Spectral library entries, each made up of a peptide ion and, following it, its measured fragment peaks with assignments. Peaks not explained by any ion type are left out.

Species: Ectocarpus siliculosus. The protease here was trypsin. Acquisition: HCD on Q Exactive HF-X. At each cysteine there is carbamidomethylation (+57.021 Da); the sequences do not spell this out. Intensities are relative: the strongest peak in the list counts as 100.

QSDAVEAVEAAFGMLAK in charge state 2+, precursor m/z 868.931
120.081	85	imm F
129.103	33	y1-H2O
147.113	31	y1
201.123	34	y2-NH3
216.098	40	b2
218.149	22	y2
229.117	33	int VE
274.103	23	int SDA
300.156	32	int AVE
313.114	24	b3-H2O
314.098	31	b3-NH3
331.124	32	b3
331.233	21	y3
373.173	18	int SDAV
384.151	36	b4-H2O
385.135	93	b4-NH3
402.160	57	b4
415.183	23	int DAVE
473.235	22	a5
483.221	24	b5-H2O
484.203	59	b5-NH3
501.230	22	b5
519.297	47	y5
612.262	22	b6-H2O
613.243	26	b6-NH3
666.370	36	y6
737.407	30	y7
808.437	45	y8
859.927	59	precursor-H2O^2
937.481	81	y9
1036.551	61	y10
1107.588	70	y11
1218.614	26	y12-H2O
1236.628	100	y12
1335.708	30	y13
Conf.: 0.99